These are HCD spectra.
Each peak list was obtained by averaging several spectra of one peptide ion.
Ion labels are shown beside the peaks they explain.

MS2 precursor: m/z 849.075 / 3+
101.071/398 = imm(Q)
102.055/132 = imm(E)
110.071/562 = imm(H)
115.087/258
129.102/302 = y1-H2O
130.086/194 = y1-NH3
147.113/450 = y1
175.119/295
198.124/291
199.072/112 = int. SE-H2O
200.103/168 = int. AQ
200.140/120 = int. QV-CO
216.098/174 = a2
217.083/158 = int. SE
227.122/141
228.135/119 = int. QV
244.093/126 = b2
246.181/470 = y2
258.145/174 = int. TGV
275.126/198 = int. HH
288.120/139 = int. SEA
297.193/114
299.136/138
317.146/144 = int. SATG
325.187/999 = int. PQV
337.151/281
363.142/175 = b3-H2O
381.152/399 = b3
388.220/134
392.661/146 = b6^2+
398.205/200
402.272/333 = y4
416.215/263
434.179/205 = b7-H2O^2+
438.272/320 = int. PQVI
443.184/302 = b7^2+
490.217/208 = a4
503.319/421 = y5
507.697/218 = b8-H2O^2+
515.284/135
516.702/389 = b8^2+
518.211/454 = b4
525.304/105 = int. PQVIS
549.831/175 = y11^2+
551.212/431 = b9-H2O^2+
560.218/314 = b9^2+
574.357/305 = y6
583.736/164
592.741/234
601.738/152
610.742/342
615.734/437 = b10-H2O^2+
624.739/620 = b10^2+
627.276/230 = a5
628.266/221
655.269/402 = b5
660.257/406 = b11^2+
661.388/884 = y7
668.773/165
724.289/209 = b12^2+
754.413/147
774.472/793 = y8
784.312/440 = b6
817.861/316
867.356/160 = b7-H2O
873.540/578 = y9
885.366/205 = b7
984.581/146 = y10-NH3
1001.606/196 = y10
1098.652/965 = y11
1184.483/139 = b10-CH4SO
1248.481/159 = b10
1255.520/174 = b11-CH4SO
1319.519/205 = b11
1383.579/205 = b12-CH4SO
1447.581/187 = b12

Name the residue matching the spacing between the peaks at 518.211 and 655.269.
The spacing of 137.058 matches histidine (H), whose residue mass is 137.059.

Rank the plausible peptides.
NEHHHETM[Oxidation]SEAQPQVISATGVVK (prob. 99%)

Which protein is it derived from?
Cation efflux system protein CusF (cusF, P77214), residues 23 to 45.

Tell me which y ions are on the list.
y1, y2, y4, y5, y6, y7, y8, y9, y10 and y11.